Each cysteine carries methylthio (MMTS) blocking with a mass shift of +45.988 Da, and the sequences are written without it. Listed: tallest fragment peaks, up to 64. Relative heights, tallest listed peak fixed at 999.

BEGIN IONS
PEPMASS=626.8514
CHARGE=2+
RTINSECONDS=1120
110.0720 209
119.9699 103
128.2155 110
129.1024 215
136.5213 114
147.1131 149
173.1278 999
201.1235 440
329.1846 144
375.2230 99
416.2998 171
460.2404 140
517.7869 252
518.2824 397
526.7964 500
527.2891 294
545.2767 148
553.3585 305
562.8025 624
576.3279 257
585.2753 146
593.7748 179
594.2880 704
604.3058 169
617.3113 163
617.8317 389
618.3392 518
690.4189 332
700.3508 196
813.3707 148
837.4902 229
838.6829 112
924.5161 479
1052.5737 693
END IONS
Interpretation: TVQSFHHLRK, probability 0.99
Elemental formula: C56H89N19O14
Bond coverage: 8 of 9
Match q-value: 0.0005
From protein: Sterol-4-alpha-carboxylate 3-dehydrogenase, decarboxylating (Nsdhl, Q5PPL3)
Protein positions: 351-360
Residues whose order the peaks leave open: L8-R9
Marked peaks: a2 = 173.1278, y8 = 1052.5737, precursor-17(2+) = 618.3392, y8(2+) = 526.7964, y7 = 924.5161, b2 = 201.1235, y8-17(2+) = 518.2824, y5 = 690.4189, y4 = 553.3585, y9(2+) = 576.3279, y8-18(2+) = 517.7869, y6 = 837.4902, y1-18 = 129.1024, imm(H) = 110.0720, b6 = 700.3508, y3 = 416.2998, y1 = 147.1131, b5-18 = 545.2767, b3 = 329.1846

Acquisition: This sample is of Rattus norvegicus origin. Liver powder solubilised in 1% SDS, reduced with TCEP, alkylated with MMTS, SP4 cleanup, Lys-C/trypsin digestion, C18 desalting; 50 cm C18 nanoLC, 120 min gradient, Orbitrap Exploris 480 DDA with FAIMS (-40/-60 V). Recorded for this sample: strain: BXH6 recombinant inbred; material: liver; genotype: wild type. Proteins were digested with trypsin. Instrument: Orbitrap Exploris 480, HCD.